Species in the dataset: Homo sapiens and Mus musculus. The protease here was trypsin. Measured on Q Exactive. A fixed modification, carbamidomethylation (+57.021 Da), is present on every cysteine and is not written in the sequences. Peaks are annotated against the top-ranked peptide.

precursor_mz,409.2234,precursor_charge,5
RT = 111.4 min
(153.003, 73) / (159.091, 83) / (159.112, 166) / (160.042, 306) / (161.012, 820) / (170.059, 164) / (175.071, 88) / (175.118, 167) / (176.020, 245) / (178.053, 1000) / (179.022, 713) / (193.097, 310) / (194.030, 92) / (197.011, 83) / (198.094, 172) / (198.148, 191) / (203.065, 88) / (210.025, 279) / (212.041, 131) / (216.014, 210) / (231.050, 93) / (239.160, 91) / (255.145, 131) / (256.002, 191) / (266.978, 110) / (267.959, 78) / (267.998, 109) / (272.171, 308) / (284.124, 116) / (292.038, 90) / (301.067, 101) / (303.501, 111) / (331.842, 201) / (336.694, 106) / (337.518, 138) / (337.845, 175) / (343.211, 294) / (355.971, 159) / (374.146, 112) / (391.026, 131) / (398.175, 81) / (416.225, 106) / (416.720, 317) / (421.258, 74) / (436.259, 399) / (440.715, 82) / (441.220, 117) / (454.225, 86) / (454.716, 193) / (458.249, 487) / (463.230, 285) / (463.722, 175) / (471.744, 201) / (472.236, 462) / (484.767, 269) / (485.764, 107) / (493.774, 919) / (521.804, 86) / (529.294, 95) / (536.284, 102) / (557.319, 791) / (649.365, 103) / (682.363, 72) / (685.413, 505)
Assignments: {"175.118": "y1", "272.171": "y2", "458.249": "y3", "557.319": "y4", "685.413": "y5", "343.211": "y5^2", "436.259": "y7^2", "493.774": "y8^2", "472.236": "b8^2", "255.145": "y2-17", "441.220": "y3-17", "484.767": "y8-18^2", "682.363": "b6-18", "463.230": "b8-18^2", "463.722": "b8-17^2", "193.097": "a2", "175.071": "internal-DS-28", "203.065": "internal-DS", "159.091": "imm(W)"}
Plausible peptides:
#1 GYKHTLN(+0.98)QIDSVKVWPR - 60%
#2 GYKHTLNQ(+0.98)IDSVKVWPR - 20%
#3 GYKHTLNQIDSVKVWPR with an M+1 precursor - 15%
Protein: Alpha-2-HS-glycoprotein (AHSG, P12763)
Protein's organism: Bos taurus
Measured neutral mass: 2041.081 Da